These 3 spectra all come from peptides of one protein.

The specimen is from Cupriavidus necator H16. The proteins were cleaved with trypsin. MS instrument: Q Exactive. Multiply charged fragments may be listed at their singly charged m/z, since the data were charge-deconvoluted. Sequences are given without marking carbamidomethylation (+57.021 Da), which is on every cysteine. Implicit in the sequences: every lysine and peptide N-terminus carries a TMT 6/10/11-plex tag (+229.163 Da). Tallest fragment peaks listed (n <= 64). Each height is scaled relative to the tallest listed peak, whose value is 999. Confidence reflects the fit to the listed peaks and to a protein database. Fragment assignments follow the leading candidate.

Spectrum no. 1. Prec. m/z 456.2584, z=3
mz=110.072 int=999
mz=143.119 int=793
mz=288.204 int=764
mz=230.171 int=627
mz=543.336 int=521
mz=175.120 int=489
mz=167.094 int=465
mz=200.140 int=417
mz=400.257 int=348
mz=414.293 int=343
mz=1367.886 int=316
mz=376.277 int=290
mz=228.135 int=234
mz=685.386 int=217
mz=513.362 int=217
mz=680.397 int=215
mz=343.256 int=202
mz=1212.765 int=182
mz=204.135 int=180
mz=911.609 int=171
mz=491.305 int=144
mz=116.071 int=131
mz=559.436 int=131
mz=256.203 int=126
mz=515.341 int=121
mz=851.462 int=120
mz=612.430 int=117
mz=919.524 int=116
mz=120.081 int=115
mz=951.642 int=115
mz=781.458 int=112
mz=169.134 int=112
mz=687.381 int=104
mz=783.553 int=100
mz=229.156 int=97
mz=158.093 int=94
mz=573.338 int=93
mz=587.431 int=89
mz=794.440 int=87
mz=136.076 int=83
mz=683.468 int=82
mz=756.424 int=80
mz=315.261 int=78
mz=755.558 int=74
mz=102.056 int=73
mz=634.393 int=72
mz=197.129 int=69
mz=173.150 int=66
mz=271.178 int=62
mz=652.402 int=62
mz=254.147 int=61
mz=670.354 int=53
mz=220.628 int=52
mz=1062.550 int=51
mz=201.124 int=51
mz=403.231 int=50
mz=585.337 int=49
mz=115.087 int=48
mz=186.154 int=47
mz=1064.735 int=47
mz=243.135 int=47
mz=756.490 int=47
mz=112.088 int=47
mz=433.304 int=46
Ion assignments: 175.120 is y1 +R | 288.204 is y2 +I | 403.231 is y3 +D | 573.338 is y5 +GI | 687.381 is y6 +N | 343.256 is b1 +L | 414.293 is b2 +A | 543.336 is b3 +E | 680.397 is b4 +H | 794.440 is b5 +N | 851.462 is b6 +G | 158.093 is y1-NH3 | 271.178 is y2-NH3 | 670.354 is y6-NH3 | 1062.550 is b8-NH3 | 315.261 is a1 | 515.341 is a3 | 652.402 is a4 | 102.056 is imm E | 110.072 is imm H | 112.088 is imm R-NH3 | 230.171 is intact tag
Leading candidate: LAEHNGIDIR
How sure: confident, 99%
Other possibilities: n/a

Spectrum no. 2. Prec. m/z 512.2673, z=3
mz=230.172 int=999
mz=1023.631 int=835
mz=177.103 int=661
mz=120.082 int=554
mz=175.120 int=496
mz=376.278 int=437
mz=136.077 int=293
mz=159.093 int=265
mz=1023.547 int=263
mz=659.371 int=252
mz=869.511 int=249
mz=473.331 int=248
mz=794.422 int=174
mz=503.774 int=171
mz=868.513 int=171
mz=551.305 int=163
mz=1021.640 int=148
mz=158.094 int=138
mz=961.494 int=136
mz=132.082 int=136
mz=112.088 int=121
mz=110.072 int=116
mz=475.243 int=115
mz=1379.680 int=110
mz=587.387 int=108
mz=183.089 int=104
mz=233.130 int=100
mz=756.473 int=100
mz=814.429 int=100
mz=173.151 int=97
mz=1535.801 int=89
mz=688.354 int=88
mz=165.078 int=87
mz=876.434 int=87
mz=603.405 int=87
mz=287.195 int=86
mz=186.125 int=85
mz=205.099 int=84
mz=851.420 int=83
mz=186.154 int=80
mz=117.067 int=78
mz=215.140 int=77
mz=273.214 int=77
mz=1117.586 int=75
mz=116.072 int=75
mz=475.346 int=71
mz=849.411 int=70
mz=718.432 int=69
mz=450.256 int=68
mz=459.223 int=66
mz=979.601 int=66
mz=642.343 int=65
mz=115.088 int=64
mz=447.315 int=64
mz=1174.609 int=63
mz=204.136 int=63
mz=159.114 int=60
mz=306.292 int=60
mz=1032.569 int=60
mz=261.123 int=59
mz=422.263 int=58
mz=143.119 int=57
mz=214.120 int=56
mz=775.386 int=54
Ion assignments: 175.120 is y1 +R | 475.243 is y4 +GGW | 688.354 is y7 +GGV | 775.386 is y8 +S | 876.434 is y9 +T | 659.371 is b4 | 961.494 is b8 | 1117.586 is b10 +VG | 1174.609 is b11 +G | 158.094 is y1-NH3 | 642.343 is b4-NH3 | 112.088 is imm R-NH3 | 159.093 is imm W | 230.172 is intact tag
Leading candidate: TRGDTSGGVGGWR
How sure: confident, 99%
Other possibilities: n/a

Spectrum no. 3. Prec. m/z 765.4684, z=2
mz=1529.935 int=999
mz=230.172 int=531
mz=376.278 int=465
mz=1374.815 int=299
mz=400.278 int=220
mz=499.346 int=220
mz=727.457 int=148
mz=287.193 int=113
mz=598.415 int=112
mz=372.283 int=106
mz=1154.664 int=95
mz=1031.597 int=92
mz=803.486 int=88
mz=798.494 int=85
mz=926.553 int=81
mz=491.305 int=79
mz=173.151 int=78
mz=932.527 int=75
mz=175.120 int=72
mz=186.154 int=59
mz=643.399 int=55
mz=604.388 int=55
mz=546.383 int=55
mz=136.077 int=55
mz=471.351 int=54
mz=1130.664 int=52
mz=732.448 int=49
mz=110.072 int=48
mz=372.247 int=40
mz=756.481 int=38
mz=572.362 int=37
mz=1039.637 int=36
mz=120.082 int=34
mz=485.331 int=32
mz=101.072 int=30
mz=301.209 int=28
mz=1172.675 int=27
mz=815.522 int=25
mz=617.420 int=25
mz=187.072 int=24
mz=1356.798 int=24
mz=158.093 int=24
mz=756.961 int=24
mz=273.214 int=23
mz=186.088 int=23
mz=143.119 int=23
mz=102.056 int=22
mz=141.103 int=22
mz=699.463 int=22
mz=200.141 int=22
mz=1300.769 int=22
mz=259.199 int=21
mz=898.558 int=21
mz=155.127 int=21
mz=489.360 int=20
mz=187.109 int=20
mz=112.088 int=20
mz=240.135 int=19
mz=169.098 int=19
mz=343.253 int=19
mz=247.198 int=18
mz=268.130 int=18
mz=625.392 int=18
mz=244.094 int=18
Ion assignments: 376.278 is y1 +K | 491.305 is y2 +D | 604.388 is y3 +L | 732.448 is y4 +Q | 803.486 is y5 +A | 932.527 is y6 +E | 1031.597 is y7 +V | 1130.664 is y8 +V | 287.193 is b1 +G | 400.278 is b2 +L | 499.346 is b3 +V | 598.415 is b4 +V | 727.457 is b5 +E | 798.494 is b6 +A | 926.553 is b7 +Q | 1039.637 is b8 +L | 1154.664 is b9 +D | 259.199 is a1 | 372.283 is a2 | 471.351 is a3 | 699.463 is a5 | 898.558 is a7 | 756.961 is precursor-NH3^2+ | 1529.935 is precursor | 101.072 is imm Q | 102.056 is imm E | 230.172 is intact tag
Leading candidate: GLVVEAQLDK
How sure: confident, 99%
Other possibilities: n/a

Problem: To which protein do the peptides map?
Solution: Translation initiation factor IF-2 (infB, Q0K9B9).

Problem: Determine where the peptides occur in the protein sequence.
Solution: TRGDTSGGVGGWR (338-350), GLVVEAQLDK (640-649), LAEHNGIDIR (830-839).

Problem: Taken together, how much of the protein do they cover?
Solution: That is 33 of 962 residues, so 3%.